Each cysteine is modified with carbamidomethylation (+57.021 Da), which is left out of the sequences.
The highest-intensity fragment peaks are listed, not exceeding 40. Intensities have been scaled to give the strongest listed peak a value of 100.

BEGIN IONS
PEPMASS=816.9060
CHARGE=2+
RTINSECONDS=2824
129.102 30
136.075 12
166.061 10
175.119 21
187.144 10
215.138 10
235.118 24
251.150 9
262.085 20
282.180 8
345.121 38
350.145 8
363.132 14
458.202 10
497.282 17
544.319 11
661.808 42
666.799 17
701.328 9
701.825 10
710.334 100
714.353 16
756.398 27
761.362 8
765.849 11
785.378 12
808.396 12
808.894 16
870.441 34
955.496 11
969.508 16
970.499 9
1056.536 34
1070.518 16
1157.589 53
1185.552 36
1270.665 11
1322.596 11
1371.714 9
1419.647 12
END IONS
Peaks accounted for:
175.12: y1 +R
544.32: y4 +QLQ
756.40: y6 +PD
870.44: y7 +N
969.51: y8 +V
1056.54: y9 +S
1157.59: y10 +T
1270.67: y11 +I
1371.71: y12 +T
262.09: b2 +CT
363.13: b3 +T
345.12: b3-H2O
458.20: b4-H2O
808.40: precursor-NH3^2
808.89: precursor-NH3^2 M+1
Candidates:
#1 CTTITSVNPDQLQR (confidence 0.99)
Formula: C66H113N21O25S
Calculated monoisotopic mass: 1631.7937 Da
Mass error: +2.3 ppm
Matched intensity: 41%
Cleavages seen: 9 of 13
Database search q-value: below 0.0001
Taxon: Nasonia vitripennis
Neutral mass: 1631.797 Da

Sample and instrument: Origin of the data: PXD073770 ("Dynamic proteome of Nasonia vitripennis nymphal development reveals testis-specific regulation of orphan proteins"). The specimen is from Nasonia vitripennis. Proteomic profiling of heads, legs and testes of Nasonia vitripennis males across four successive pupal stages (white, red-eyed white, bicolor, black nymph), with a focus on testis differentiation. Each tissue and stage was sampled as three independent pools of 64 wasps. Digestion enzyme: trypsin. Run on Q Exactive HF.